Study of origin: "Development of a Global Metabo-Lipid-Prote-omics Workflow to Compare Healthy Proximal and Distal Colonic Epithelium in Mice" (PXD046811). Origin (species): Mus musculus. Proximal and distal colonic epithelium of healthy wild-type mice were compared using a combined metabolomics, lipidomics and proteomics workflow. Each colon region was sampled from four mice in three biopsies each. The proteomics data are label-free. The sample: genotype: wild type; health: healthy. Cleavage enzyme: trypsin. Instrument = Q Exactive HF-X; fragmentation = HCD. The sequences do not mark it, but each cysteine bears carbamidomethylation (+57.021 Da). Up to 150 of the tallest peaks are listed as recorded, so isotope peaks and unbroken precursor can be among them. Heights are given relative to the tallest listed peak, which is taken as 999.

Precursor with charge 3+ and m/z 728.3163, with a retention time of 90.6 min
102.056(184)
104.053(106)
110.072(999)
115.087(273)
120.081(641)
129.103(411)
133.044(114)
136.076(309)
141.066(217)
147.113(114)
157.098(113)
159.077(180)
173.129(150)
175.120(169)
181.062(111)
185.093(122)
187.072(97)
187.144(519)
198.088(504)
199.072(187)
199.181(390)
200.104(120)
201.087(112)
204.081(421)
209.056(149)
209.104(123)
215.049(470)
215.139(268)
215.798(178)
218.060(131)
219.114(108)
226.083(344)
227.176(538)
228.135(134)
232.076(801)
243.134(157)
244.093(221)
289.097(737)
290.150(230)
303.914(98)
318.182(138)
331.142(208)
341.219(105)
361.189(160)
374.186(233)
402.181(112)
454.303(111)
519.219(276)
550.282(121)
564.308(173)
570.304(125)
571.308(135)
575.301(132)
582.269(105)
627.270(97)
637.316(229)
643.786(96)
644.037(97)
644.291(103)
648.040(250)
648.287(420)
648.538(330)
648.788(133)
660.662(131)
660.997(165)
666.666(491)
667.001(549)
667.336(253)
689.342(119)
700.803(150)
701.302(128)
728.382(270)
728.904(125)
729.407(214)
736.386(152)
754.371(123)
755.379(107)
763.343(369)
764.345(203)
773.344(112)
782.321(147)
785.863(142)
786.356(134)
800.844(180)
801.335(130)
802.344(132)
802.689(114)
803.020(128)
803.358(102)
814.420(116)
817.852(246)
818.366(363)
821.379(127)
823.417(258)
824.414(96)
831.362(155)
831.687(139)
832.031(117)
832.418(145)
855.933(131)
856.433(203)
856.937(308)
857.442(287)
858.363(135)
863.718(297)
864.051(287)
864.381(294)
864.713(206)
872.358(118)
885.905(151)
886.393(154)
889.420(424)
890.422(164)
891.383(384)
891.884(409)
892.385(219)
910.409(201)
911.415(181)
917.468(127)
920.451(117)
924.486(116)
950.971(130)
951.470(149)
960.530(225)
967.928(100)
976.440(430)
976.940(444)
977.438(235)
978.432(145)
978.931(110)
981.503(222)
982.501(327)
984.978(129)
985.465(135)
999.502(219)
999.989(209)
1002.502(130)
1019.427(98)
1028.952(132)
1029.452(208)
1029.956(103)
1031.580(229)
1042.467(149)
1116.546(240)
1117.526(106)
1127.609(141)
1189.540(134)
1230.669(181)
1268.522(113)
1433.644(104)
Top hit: ACGLFAASHNEDFPFHAEY
Certainty: high
PTMs: only the fixed ones
Chemical formula: C99H131N25O30S
Calculated monoisotopic mass: 2181.9214 Da
Matched intensity: 31%
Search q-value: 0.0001
Protein: aldose reductase (Akr1b10, Q8BIV6)
Species: Mus musculus
Peak assignments: 519.219 (y(4)), 763.343 (y(6)), 910.409 (y(7)), 1268.522 (y(10)), 782.321 (y(13)²⁺), 817.852 (y(14)²⁺), 891.383 (y(15)²⁺), 976.440 (y(17)²⁺), 232.076 (b(2)), 289.097 (b(3)), 402.181 (b(4)), 1029.452 (b(10)), 648.287 (y(5)-H2O), 967.928 (y(17)-NH3²⁺), 204.081 (a(2)), 374.186 (a(4)), 290.150 (int FAA), 318.182 (int GLF), 331.142 (int CGL), 582.269 (int PFHAE), 102.056 (imm. E), 110.072 (imm. H), 120.081 (imm. F), 133.044 (imm. C(cam)), 136.076 (imm. Y), 764.345 (y(6)+i), 891.884 (y(15)²⁺+i), 892.385 (y(15)²⁺+2i), 911.415 (y(7)+i), 976.940 (y(17)²⁺+i), 977.438 (y(17)²⁺+2i)